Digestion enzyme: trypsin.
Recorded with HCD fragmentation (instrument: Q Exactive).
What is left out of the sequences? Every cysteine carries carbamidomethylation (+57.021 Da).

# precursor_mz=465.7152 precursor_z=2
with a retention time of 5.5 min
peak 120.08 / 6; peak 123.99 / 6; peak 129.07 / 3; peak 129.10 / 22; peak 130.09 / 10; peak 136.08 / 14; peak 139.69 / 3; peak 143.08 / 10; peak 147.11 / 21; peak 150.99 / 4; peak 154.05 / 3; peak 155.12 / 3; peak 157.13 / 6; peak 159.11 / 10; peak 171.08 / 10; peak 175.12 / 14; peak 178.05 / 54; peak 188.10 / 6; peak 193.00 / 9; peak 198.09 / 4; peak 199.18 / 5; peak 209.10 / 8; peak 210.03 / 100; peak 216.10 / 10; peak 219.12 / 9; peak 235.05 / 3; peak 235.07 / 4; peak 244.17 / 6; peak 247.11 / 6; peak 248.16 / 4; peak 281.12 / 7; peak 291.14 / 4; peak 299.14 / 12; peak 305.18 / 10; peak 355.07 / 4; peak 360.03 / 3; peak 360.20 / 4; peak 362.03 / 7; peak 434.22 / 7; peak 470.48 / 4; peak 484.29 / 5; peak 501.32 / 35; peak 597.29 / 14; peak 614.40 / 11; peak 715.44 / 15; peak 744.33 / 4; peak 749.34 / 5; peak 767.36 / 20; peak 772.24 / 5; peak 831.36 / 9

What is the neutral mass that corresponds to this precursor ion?
The value is 929.416 Da, the product of (m/z − 1.00728) and 2.

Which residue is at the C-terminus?
It is lysine (K).

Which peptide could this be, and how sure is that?
VSM(+15.99)YEGTK (0.99)

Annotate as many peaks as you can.
129.10 [y1-H2O], 130.09 [y1-NH3], 136.08 [Y immonium], 147.11 [y1], 159.11 [a2], 209.10 [y4-NH3(2+)], 248.16 [y2], 305.18 [y3], 434.22 [y4], 597.29 [y5], 744.33 [y6], 767.36 [y7-CH4SO], 831.36 [y7]

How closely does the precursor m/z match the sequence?
With a calculated m/z of 465.7155, the error comes to -0.6 ppm.

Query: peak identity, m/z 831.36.
The peak at m/z 831.36 belongs to y7, i.e. the last 7 residues (SMYEGTK), charge 1+.

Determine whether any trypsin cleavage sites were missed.
Missed cleavages: none.

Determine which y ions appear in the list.
y1, y2, y3, y4, y5, y6 and y7.